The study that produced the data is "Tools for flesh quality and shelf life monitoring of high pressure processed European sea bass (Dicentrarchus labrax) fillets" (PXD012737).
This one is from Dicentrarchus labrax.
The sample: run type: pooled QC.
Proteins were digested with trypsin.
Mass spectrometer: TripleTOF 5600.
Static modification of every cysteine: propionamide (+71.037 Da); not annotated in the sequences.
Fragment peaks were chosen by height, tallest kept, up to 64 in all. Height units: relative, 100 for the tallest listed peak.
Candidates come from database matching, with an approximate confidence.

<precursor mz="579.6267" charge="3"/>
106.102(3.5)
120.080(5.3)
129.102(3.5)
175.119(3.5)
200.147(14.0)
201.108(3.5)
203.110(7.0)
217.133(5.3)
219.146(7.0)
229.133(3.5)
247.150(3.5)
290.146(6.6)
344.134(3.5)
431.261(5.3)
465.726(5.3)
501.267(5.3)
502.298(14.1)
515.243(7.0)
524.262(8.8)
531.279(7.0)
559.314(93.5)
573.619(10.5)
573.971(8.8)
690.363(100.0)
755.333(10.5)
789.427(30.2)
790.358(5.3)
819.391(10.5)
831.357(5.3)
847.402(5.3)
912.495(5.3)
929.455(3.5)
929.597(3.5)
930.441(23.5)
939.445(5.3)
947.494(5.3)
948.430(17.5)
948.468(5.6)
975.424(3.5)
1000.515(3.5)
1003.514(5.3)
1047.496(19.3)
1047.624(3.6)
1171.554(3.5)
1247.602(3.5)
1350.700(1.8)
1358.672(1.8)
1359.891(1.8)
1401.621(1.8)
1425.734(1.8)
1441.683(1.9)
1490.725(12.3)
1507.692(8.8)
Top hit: VFDKEGNGTIMGAELR - confident
Chemical formula: C74H121N21O25S
Monoisotopic mass: 1735.8563 Da
Error: +1.1 ppm
Explained intensity: 29%
Backbone bonds with an ion: 8 of 15
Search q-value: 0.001
Organism: Dicentrarchus labrax
Residues whose order the peaks leave open: D3-K4, E5-G6, I10-L15
Peak identities: 175.119 is y1 | 789.427 is y7 | 947.494 is y9 | 531.279 is y10^2 | 1247.602 is y12 | 1490.725 is y14 | 819.391 is y15^2 | 790.358 is b7 | 847.402 is b8 | 948.430 is b9 | 1358.672 is y13-NH3 | 229.133 is b2-H2O | 930.441 is b9-H2O | 465.726 is b9-H2O^2 | 219.146 is a2 | 573.619 is parent-H2O^3 | 120.080 is imm(F)